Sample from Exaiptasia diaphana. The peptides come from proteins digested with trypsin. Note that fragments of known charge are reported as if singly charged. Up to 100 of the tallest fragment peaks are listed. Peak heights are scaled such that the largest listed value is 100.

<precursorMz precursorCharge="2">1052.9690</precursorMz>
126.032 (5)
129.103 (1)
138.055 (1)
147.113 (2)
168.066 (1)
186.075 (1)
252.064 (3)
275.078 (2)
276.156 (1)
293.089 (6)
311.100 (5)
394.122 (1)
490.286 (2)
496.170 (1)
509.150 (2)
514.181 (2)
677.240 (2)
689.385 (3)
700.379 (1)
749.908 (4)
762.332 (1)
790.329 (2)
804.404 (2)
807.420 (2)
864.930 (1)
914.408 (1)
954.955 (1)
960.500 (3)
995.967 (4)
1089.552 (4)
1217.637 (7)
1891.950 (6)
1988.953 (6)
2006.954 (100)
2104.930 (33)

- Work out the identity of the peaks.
  - y1+, 147.113
- y2+, 276.156
- y4+, 490.286
- y6+, 689.385
- y7+, 804.404
- y9+, 960.500
- y10+, 1089.552
- y11+, 1217.637
- b3+, 394.122
- b4+, 509.150
- y1-H2O+, 129.103
- y13-H3PO4++, 700.379
- y14-H3PO4++, 749.908
- y15-H3PO4++, 807.420
- y16-H3PO4++, 864.930
- y17-H3PO4+, 1891.950
- b6-H3PO4+, 677.240
- b7-H3PO4+, 790.329
- precursor+, 2104.930

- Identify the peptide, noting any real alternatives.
  * DYDDVS[+79.9663]IKEGVDQATLEK [secure]